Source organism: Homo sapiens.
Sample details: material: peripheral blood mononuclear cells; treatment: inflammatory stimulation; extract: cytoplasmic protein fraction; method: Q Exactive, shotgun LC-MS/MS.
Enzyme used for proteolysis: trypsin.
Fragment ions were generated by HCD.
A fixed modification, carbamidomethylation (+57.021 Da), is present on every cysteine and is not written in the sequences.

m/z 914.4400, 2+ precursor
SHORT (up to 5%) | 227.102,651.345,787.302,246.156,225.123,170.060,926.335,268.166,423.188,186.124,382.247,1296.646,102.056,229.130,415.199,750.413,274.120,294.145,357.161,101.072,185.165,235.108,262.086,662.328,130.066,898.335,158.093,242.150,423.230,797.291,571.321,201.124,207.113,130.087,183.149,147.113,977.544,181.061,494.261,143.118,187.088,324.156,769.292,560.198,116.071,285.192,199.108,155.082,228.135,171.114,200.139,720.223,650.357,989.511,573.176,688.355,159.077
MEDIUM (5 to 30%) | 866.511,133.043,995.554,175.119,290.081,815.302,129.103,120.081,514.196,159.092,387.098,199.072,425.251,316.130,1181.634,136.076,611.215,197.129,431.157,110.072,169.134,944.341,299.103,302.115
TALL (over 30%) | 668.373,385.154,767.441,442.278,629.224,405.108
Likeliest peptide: QLCEDWEVVPEPVAR with an M+1 precursor (prob. 0.90)
Modified residues: only the fixed ones; Elemental formula: C80H123N21O26S; Monoisotopic mass: 1825.8669 Da; Explained intensity: 81%; Bonds covered: 10 of 14; Neutral mass: 1826.865 Da (M+1 peak); Stretches of unproven order: Q1-L2, C3-D5, P12-V13
Explained peaks:
668.37 → y6
385.15 → b3-17
767.44 → y7
442.28 → y4
629.22 → b5-17
405.11 → int CED
866.51 → y8
133.04 → imm. C(cam)
995.55 → y9
175.12 → y1
290.08 → int CE
815.30 → b6-17
514.20 → b4-17
159.09 → imm. W
387.10 → int CED-18
425.25 → y4-17
316.13 → int WE
1181.63 → y10
197.13 → int VP
431.16 → int EDW
169.13 → int VP-28
944.34 → b7-17
302.12 → int DW
227.10 → int PE
651.35 → y6-17
246.16 → y2
225.12 → b2-17
268.17 → int PVA
102.06 → imm. E
229.13 → y2-17
415.20 → int WEV
750.41 → y7-17
274.12 → int LC
101.07 → a1
262.09 → int CE-28
158.09 → y1-17
242.15 → b2
571.32 → y5
977.54 → y9-18
494.26 → int PEPVA
143.12 → int VA-28
324.16 → int PEP
560.20 → int EDWE
199.11 → int PE-28
171.11 → int VA
650.36 → y6-18